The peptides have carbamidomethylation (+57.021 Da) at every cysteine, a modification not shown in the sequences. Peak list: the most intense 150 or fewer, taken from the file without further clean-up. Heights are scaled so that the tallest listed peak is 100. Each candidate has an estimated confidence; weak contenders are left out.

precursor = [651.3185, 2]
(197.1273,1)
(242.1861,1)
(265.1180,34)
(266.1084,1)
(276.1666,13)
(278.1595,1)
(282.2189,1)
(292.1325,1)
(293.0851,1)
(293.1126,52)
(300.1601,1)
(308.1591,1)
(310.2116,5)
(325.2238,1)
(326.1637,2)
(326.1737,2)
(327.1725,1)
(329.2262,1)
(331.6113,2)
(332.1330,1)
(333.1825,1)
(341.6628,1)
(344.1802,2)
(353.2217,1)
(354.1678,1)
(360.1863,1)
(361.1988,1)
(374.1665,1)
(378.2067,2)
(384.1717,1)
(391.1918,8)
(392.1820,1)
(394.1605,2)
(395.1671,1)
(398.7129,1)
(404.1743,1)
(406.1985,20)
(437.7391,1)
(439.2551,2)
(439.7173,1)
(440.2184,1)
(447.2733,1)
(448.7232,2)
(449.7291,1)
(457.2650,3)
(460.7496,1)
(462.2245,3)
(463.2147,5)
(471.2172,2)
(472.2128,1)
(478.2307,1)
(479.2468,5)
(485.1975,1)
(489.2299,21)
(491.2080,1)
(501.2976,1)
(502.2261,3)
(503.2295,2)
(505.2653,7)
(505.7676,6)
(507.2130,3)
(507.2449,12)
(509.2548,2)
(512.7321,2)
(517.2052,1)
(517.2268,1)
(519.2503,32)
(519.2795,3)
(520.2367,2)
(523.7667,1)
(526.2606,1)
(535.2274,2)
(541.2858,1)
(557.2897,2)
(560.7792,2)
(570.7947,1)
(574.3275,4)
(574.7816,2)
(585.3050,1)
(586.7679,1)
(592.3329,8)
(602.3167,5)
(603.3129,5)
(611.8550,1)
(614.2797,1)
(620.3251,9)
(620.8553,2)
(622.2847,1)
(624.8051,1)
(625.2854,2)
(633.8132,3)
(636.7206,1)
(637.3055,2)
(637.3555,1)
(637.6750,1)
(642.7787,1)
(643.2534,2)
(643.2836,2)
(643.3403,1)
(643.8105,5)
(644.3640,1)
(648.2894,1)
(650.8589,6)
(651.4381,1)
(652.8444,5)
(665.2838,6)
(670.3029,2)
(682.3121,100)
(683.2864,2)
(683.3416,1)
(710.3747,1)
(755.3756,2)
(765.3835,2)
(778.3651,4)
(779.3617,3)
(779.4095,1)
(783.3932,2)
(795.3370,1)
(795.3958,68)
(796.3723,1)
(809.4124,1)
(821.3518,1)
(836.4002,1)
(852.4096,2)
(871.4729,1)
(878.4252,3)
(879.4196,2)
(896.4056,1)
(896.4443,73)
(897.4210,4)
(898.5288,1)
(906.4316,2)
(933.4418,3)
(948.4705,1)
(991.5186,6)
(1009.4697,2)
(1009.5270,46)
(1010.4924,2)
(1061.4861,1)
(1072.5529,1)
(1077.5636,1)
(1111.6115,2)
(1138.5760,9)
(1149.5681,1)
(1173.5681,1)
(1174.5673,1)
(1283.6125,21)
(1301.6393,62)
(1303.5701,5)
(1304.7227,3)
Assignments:
| m/z | ion |
|---|---|
| 276.17 | y2 |
| 391.19 | y3 |
| 519.25 | y4 |
| 682.31 | y5 |
| 341.66 | y5++ |
| 795.40 | y6 |
| 896.44 | y7 |
| 448.72 | y7++ |
| 1009.53 | y8 |
| 505.27 | y8++ |
| 1138.58 | y9 |
| 293.11 | b2 |
| 406.20 | b3 |
| 507.24 | b4 |
| 620.33 | b5 |
| 783.39 | b6 |
| 374.17 | y3-NH3 |
| 502.23 | y4-NH3 |
| 665.28 | y5-NH3 |
| 778.37 | y6-NH3 |
| 878.43 | y7-H2O |
| 439.72 | y7-H2O++ |
| 991.52 | y8-H2O |
| 560.78 | y9-H2O++ |
| 489.23 | b4-H2O |
| 602.32 | b5-H2O |
| 765.38 | b6-H2O |
| 265.12 | a2 |
| 378.21 | a3 |
| 479.25 | a4 |
| 592.33 | a5 |
| 1301.64 | precursor |
| 344.18 | internal ELT |
| 457.27 | internal ELTL |
| 520.24 | internal LYQD |
| 440.22 | y7-H2O++ 13C |
| 503.23 | y4-NH3 13C |
| 505.77 | y8++ 13C |
| 779.36 | y6-NH3 13C |
Putative IDs: {"YELTLYQDTR": 0.99}
Molecular formula: C58H88N14O20 | Calculated monoisotopic mass: 1300.6299 Da | Backbone bonds with an ion: 8 of 9 | From protein: Protein translocase subunit SecA (secA, B2UPV6) | Residues the ladder does not order: T9-R10

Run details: Sample: Akkermansia muciniphila ATCC BAA-835. The sample: strain: ATCC BAA-835; treatment: monoculture; medium: BHI base medium; material: cell pellet; time: 24 h. Digest: trypsin. Note that the instrument was timsTOF Pro.